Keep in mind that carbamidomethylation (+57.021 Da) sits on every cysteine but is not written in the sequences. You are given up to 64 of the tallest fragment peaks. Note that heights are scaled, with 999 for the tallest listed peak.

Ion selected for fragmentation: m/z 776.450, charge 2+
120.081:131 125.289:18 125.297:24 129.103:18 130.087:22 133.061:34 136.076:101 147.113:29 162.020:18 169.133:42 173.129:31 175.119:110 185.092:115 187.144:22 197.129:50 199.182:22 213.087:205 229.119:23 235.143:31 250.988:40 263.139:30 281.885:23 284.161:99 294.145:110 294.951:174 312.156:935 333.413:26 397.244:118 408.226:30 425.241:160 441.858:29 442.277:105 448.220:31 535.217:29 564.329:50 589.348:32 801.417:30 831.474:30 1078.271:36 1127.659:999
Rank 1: DPVIPSIQLFPGLR
Confidence: 90%
Molecular formula: C73H118N18O19; Theoretical neutral mass: 1550.8821 Da; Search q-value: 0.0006; Protein match: Transforming growth factor beta receptor type 3 (TGFBR3, Q03167); Species: Homo sapiens
Peak labels:
120.081 131 Imm-F
125.289 18 n/a
125.297 24 n/a
129.103 18 n/a
130.087 22 n/a
133.061 34 n/a
136.076 101 n/a
147.113 29 n/a
162.020 18 n/a
169.133 42 int(PV-CO)
173.129 31 n/a
175.119 110 y1
185.092 115 a2
187.144 22 n/a
197.129 50 int(PV)
199.182 22 n/a
213.087 205 b2
229.119 23 n/a
235.143 31 n/a
250.988 40 n/a
263.139 30 n/a
281.885 23 n/a
284.161 99 a3
294.145 110 b3-H2O
294.951 174 n/a
312.156 935 b3
333.413 26 n/a
397.244 118 a4
408.226 30 n/a
425.241 160 b4
441.858 29 n/a
442.277 105 y4
448.220 31 n/a
535.217 29 n/a
564.329 50 y10^2
589.348 32 y5
801.417 30 n/a
831.474 30 n/a
1078.271 36 n/a
1127.659 999 y10

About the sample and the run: Species listed for the study: Homo sapiens and Mus musculus. The study develops and quality-controls protocols for separating extracellular vesicles from human and mouse brain tissue and from human cerebrospinal fluid, characterising them biophysically and by proteomics. This deposited run covers the proteome of extracellular vesicles isolated from human cerebrospinal fluid. Recorded for this sample: material: cerebrospinal fluid extracellular vesicles; extract: phosphatidylserine affinity capture (MagCapture), in-gel digestion. Proteolysis was carried out with trypsin. Spectra were acquired by HCD fragmentation; the instrument was Q Exactive HF.